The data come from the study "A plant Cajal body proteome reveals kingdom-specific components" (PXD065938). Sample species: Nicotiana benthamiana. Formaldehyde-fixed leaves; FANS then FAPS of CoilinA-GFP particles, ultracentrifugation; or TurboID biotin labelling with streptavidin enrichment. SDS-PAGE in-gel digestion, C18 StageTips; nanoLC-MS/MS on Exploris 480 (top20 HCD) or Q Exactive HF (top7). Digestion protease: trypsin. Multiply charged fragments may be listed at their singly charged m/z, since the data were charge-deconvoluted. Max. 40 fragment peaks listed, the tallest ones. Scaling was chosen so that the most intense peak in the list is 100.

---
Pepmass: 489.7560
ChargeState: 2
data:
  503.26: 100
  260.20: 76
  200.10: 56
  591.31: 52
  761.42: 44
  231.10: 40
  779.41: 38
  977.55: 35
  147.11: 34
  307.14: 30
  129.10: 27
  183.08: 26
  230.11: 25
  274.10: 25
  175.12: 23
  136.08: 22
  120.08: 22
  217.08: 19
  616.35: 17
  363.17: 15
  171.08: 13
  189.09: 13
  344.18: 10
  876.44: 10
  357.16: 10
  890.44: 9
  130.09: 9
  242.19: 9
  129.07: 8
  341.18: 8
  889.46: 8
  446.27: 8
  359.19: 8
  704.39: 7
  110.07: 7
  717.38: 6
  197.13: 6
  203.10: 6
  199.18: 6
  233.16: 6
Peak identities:
503.26,y4
200.10,b2
779.41,y6
147.11,y1
307.14,y2
129.10,y1-H2O
183.08,b2-NH3
136.08,immonium Y
616.35,y5
363.17,b3
357.16,internal-PVC(+57.02)
890.44,y7-NH3
130.09,y1-NH3
Top hit: AQYIPVC(+57.02)K, 99%
Theoretical neutral mass: 977.5004 Da | Bond coverage: 5 of 7 | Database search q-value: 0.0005 | Order not shown by the fragments: A1-Q2, P5-V6